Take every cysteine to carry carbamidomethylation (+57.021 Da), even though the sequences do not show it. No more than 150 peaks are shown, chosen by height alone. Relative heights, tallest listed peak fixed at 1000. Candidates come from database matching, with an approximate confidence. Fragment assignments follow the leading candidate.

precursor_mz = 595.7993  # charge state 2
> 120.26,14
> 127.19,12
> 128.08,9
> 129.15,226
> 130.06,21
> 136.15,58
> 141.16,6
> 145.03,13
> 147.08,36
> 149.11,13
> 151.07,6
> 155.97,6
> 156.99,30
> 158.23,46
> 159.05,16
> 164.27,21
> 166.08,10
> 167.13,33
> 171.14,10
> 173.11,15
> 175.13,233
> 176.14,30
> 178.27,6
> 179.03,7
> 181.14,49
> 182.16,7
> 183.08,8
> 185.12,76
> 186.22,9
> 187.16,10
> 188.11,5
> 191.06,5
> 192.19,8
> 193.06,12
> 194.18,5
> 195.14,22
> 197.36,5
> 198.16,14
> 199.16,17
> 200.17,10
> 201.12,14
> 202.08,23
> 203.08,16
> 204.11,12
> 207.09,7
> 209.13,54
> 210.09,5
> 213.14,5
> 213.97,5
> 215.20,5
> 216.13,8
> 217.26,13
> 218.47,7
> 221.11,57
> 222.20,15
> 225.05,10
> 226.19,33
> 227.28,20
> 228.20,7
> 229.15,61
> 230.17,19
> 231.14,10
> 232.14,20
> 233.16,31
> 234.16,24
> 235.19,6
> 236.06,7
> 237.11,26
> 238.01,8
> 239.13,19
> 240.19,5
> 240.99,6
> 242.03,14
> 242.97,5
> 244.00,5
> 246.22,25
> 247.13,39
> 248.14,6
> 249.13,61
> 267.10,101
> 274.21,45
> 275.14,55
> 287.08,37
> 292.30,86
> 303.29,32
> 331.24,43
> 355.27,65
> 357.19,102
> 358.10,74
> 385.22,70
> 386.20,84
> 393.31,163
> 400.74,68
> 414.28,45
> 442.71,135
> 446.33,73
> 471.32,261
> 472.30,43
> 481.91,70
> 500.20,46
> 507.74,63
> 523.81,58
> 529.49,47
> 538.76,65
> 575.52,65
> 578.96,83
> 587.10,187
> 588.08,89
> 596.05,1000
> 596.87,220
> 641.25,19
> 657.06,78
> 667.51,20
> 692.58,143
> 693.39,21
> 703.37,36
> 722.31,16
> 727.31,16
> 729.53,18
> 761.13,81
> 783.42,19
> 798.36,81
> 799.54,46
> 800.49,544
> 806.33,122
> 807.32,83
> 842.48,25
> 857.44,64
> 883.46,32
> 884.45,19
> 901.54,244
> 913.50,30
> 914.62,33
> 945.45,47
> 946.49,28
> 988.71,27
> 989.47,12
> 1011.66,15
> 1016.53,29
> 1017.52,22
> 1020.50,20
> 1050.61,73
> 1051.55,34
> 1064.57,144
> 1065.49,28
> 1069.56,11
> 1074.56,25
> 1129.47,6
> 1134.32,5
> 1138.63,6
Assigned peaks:
175.13 y1
246.22 y2
393.31 y3
355.27 y7²⁺
806.33 y8
481.91 y9²⁺
229.15 b2
385.22 b3
798.36 b8
945.45 b9
1016.53 b10
1074.56 y10-NH3
201.12 a2
357.19 a3
587.10 p-H2O²⁺
799.54 b8 isotope
946.49 b9 isotope
1017.52 b10 isotope
Interpretation: VERPGSGDFAR, 99%
PTMs: none; Molecular formula: C50H79N17O17; Theoretical neutral mass: 1189.5840 Da; Precursor mass error: +0.1 ppm; Share of listed intensity explained: 18%; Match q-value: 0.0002; Observed mass: 1189.584 Da

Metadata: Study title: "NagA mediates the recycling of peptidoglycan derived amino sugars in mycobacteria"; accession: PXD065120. organism=Mycolicibacterium smegmatis. Whole-cell proteomics of Mycobacterium smegmatis wild type and a nagA deletion mutant grown in 7H9 medium to mid-exponential phase. The study asks how loss of the GlcNAc-6-P deacetylase NagA changes cell wall related protein abundance. Experimental condition: material: whole cells; medium: Middlebrook 7H9; time: mid-exponential phase (OD600 0.8); genotype: wild type. Peptides were generated by digestion with trypsin. The instrument in this experiment was Orbitrap Fusion. The fragment scans are low resolution (about ±0.5 m/z).